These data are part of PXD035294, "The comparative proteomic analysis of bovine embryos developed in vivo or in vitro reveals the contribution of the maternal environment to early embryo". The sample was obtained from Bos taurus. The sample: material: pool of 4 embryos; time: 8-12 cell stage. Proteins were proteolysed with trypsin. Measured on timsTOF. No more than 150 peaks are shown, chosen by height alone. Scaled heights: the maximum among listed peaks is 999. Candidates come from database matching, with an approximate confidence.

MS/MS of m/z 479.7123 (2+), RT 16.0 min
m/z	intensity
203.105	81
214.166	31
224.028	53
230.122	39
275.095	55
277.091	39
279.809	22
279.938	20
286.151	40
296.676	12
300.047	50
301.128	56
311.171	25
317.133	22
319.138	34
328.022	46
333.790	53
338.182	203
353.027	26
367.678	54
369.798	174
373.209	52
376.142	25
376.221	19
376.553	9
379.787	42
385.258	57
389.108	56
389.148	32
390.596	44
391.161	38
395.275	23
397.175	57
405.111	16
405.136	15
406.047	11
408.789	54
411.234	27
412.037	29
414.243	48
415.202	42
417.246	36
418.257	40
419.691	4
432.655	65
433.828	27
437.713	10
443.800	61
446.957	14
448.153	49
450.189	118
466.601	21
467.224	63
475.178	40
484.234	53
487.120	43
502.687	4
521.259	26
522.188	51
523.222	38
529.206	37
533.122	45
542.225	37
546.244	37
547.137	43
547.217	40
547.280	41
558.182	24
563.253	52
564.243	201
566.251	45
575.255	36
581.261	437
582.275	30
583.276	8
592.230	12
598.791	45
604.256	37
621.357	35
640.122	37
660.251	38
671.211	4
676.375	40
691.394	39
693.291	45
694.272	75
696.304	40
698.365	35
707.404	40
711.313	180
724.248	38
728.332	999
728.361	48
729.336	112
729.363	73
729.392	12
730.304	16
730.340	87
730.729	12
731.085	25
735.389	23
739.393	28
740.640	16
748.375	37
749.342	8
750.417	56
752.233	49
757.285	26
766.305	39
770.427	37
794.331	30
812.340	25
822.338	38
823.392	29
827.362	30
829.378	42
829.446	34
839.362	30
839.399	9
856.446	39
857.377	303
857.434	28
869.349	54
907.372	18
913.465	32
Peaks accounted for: [(728.332, "y5"), (581.261, "y4"), (857.377, "y6"), (338.182, "y2"), (564.243, "y4-NH3"), (711.313, "y5-NH3"), (729.336, "y5 isotope"), (203.105, "a2"), (467.224, "y3"), (563.253, "y4-H2O"), (475.178, "b4-NH3"), (766.305, "b6-H2O"), (391.161, "int(EFN)"), (839.362, "y6-H2O")]
Peptide call: TEFNEYR [firm]
Formula: C42H59N11O15
Calculated mass: 957.4192 Da
Backbone bonds with an ion: 5 of 6
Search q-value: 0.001
Protein: PIWIL3 (PIWIL3, E1B838)
Residues whose order the peaks leave open: Y6-R7